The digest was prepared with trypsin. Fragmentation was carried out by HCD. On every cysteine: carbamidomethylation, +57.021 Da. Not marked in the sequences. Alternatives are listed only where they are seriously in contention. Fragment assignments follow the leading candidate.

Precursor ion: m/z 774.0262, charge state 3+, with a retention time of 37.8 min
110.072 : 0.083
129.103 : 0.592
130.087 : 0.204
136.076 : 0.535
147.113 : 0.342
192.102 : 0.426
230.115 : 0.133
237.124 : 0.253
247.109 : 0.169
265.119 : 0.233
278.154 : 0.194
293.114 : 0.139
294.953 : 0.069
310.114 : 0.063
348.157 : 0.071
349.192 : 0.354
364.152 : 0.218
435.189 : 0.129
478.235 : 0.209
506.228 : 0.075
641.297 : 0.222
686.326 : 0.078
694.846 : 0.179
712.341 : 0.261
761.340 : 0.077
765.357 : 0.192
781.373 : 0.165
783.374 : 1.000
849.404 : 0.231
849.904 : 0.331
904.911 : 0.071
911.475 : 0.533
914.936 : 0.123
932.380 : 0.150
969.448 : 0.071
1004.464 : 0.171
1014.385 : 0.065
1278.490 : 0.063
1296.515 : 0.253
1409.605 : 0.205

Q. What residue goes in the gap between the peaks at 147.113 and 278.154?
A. The difference is 131.041, which corresponds to methionine (M), residue mass 131.040.

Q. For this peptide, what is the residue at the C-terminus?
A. K, lysine.

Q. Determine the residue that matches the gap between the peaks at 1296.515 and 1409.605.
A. The step is 113.090; leucine or isoleucine (L/I) has residue mass 113.084 and matches it.

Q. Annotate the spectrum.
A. {"y1 +K": 147.113, "y2 +M": 278.154, "y3 +A": 349.192, "y4 +E": 478.235, "y5 +Y": 641.297, "y6 +A": 712.341, "y7 +A": 783.374, "y8 +K": 911.475, "y12²⁺": 694.846, "y15²⁺ +HGD": 849.404, "b2 +YT": 265.119, "b8": 932.380, "b11 +YSN": 1296.515, "b12 +I": 1409.605, "y1-H2O": 129.103, "y1-NH3": 130.087, "y7-H2O": 765.357, "y16-H2O²⁺": 904.911, "y17-NH3²⁺": 969.448, "b2-H2O": 247.109, "b3-H2O": 348.157, "a2": 237.124, "TQ internal": 230.115, "YE internal": 293.114, "HGD internal": 310.114, "AYE internal": 364.152, "AAYE internal": 435.189, "Imm-H": 110.072, "Imm-Y": 136.076, "y15²⁺ isotope": 849.904}

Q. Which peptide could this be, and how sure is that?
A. YTTQEHGDYSNIKAAYEAMK [0.99]

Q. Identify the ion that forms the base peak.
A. It is y7 at m/z 783.374: the last 7 residues (AAYEAMK), charge 1+.

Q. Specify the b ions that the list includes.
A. b2, b8, b11 and b12.